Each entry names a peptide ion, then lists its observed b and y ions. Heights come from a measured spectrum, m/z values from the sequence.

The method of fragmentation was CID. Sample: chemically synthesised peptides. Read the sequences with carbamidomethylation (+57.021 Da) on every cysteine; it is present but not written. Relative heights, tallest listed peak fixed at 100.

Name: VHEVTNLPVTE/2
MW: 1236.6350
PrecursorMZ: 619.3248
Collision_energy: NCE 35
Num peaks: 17
249.108 20 y2
366.177 1 b3
445.229 74 y4
445.740 14 b8++
465.246 4 b4
495.274 7 b9++
545.798 30 b10++
558.313 8 y5
566.293 4 b5
569.791 3 y10++
672.356 2 y6
680.336 7 b6
773.404 4 y7
793.420 100 b7
890.473 2 b8
989.541 40 b9
1090.589 6 b10

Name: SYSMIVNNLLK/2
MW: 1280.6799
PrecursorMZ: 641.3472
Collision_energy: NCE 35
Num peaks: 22
251.103 13 b2
260.197 10 y2
338.135 10 b3
350.721 1 y6++
373.281 4 y3
407.263 3 y7++
469.175 9 b4
472.784 2 y8++
487.324 12 y4
516.299 18 y9++
582.259 25 b5
597.831 9 y10++
601.367 52 y5
681.328 13 b6
700.435 100 y6
795.371 6 b7
813.519 44 y7
909.413 3 b8
944.560 16 y8
1022.498 8 b9
1031.592 46 y9
1135.582 11 b10

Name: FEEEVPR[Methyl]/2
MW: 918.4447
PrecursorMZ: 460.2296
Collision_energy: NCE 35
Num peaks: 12
189.135 1 y1
277.118 53 b2
286.187 23 y2
322.174 2 y5++
385.256 12 y3
386.695 3 y6++
406.161 13 b3
514.298 20 y4
535.203 8 b4
634.272 8 b5
643.341 100 y5
772.384 3 y6

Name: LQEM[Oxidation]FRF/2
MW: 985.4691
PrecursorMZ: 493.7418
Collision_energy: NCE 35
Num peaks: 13
166.086 6 y1
242.150 32 b2
322.187 7 y2
371.193 9 b3
411.202 35 b6++
437.200 15 y6++
469.256 9 y3
518.228 4 b4
616.291 13 y4
665.296 2 b5
745.334 100 y5
821.397 4 b6
873.392 4 y6

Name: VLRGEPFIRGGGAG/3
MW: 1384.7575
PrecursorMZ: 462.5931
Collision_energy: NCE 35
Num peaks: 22
185.134 1 b3++
213.160 1 b2
278.166 3 b5++
294.167 7 y7++
318.141 6 y5
326.692 12 b6++
369.261 1 b3
400.227 49 b7++
416.227 24 y9++
456.769 7 b8++
474.242 21 y6
534.819 31 b9++
555.325 16 b5
563.330 3 b10++
587.326 41 y7
591.841 7 b11++
620.352 44 b12++
643.852 3 y13++
652.378 1 b6
655.870 100 b13++
734.394 4 y8
799.446 7 b7

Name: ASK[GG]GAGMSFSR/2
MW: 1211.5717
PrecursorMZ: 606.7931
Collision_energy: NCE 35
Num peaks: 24
262.151 6 y2
293.651 7 b6++
342.660 2 y6++
359.171 1 b7++
401.214 24 b3
402.687 3 b8++
409.219 10 y3
458.236 8 b4
476.221 11 b9++
496.251 28 y4
519.737 2 b10++
527.759 90 y9++
529.273 18 b5
571.275 19 y10++
586.294 9 b6
627.292 9 y5
684.313 49 y6
717.335 12 b7
755.350 23 y7
804.367 7 b8
812.372 100 y8
951.435 7 b9
1038.467 3 b10
1054.510 2 y9

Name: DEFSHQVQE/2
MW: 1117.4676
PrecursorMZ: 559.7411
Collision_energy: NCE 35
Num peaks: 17
245.077 11 b2
276.119 33 y2
375.187 4 y3
392.145 5 b3
422.185 15 b7++
437.706 5 y7++
479.177 9 b4
486.215 100 b8++
502.228 6 y8++
503.246 5 y4
616.236 4 b5
640.305 4 y5
727.337 7 y6
744.295 4 b6
843.363 83 b7
874.405 11 y7
971.422 60 b8

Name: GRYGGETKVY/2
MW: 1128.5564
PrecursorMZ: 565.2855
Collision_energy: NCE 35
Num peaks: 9
182.081 2 y1
281.150 7 y2
409.245 1 y3
425.214 5 b8++
474.749 100 b9++
510.292 5 y4
620.279 16 b6
721.326 18 b7
849.421 32 b8

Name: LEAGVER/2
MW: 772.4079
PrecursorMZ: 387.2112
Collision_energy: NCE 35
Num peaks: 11
175.119 3 y1
243.134 50 b2
304.162 4 y2
314.171 8 b3
330.669 3 y6++
371.193 3 b4
403.230 2 y3
460.251 13 y4
470.261 2 b5
531.289 100 y5
660.331 5 y6

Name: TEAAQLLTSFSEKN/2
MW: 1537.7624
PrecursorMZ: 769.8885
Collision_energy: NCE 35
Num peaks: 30
231.098 5 b2
261.156 5 y2
302.135 10 b3
373.172 9 b4
390.198 7 y3
406.693 2 y7++
477.230 33 y4
501.230 10 b5
519.777 2 y9++
583.806 2 y10++
614.314 27 b6
619.325 5 y11++
624.299 30 y5
654.843 10 y12++
703.862 61 b13++
711.331 100 y6
719.365 2 y13++
727.398 46 b7
812.378 70 y7
828.446 22 b8
915.478 9 b9
925.463 54 y8
1038.547 28 y9
1062.547 12 b10
1149.579 17 b11
1166.605 17 y10
1237.642 13 y11
1278.621 13 b12
1308.679 17 y12
1406.716 3 b13

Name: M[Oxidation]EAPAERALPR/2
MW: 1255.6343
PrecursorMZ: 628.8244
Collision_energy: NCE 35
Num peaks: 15
272.172 4 y2
277.085 2 b2
306.701 4 y5++
348.122 4 b3
385.256 1 y3
455.267 4 y8++
456.293 4 y4
490.785 100 y9++
555.307 2 y10++
612.394 9 y5
645.255 2 b6
801.356 1 b7
909.526 2 y8
985.477 7 b9
1082.530 1 b10

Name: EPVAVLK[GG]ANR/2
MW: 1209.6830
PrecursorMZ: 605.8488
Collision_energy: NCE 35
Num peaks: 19
175.119 3 y1
289.162 21 y2
326.171 2 b3
358.214 3 y5++
360.199 40 y3
397.208 3 b4
407.748 4 y6++
443.267 18 y7++
492.801 17 y8++
496.277 9 b5
541.327 8 y9++
602.337 6 y4
715.421 100 y5
814.489 22 y6
851.499 6 b7
885.526 18 y7
922.536 5 b8
984.595 2 y8
1036.579 4 b9